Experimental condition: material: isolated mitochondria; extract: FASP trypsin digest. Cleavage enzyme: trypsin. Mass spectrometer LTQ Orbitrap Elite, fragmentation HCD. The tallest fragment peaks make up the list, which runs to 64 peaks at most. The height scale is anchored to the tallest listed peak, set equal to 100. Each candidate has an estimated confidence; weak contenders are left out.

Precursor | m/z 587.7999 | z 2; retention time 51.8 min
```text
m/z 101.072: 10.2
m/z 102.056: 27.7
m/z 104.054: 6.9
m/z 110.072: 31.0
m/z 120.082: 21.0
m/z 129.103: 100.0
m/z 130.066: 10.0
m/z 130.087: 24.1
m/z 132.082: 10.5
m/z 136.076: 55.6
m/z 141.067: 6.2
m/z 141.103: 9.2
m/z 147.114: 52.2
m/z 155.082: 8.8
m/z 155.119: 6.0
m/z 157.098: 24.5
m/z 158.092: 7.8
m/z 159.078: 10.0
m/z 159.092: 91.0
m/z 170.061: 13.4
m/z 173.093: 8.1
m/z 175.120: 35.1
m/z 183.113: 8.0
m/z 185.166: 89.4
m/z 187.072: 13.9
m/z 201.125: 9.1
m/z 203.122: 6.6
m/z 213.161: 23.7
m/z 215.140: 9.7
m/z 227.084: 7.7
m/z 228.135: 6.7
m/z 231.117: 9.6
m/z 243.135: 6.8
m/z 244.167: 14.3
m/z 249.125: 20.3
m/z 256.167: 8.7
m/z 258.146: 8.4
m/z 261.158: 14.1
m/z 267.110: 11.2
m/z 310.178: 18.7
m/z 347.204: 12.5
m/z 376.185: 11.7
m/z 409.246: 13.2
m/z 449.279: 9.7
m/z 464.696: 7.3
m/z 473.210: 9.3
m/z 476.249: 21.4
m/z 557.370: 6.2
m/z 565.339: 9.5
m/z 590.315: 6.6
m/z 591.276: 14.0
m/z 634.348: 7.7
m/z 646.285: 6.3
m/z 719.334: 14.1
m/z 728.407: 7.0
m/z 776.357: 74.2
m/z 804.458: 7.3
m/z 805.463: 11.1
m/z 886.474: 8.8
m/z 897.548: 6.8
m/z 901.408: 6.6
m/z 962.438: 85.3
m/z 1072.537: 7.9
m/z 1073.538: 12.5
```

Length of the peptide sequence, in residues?
10 amino acid residues.

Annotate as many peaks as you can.
101.072 imm(Q), 102.056 imm(E), 158.092 y1-NH3, 159.092 imm(W), 175.120 y1, 185.166 a2, 213.161 b2, 347.204 y3, 473.210 y8-NH3²⁺, 476.249 y4, 591.276 y5, 719.334 y6, 776.357 y7, 962.438 y8

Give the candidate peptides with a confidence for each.
VIWGQDETAR - near certain

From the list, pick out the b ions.
b2.

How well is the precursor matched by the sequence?
The error is +6.3 ppm, given a calculated m/z of 587.7962.

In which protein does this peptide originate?
Transcription elongation factor SPT6 (SPT6, Q3MNT0), residues 809 to 818.

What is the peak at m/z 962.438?
You are looking at y8 at m/z 962.438, which corresponds to the last 8 residues (WGQDETAR), charge 1+.